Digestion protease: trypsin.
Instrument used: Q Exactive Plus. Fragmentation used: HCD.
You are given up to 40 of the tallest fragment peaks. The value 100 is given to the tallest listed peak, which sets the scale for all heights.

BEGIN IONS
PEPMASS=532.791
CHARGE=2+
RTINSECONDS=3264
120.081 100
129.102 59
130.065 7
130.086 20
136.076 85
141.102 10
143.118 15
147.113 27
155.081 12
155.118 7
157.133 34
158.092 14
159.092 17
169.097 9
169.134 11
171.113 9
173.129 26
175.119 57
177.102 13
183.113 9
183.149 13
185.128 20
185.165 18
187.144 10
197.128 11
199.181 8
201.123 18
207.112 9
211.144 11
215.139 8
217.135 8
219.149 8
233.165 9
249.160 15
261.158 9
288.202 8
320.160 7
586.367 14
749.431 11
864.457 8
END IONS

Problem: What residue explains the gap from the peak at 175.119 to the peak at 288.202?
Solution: Measured gap 113.083 versus residue mass 113.084: a match to leucine or isoleucine (L/I).

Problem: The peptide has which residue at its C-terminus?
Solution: Arginine, written R.

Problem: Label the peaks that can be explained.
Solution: 136.076: imm Y, 158.092: y1-17, 173.129: a2, 175.119: y1, 183.113: b2-18, 201.123: b2, 288.202: y2, 586.367: y5, 749.431: y6, 864.457: y7

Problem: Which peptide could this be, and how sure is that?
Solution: ISDYGLQLR (near certain)

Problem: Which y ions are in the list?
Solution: y1, y2, y5, y6 and y7.

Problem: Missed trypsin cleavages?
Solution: The peptide contains none.

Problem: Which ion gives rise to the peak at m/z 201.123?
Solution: Peak at m/z 201.123, assigned b2: the first 2 residues (IS), charge 1+.

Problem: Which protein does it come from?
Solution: Small ribosomal subunit protein uS4 (rpsD, A0A0F7KIW3, Nitrosomonas communis), residues 50 to 58.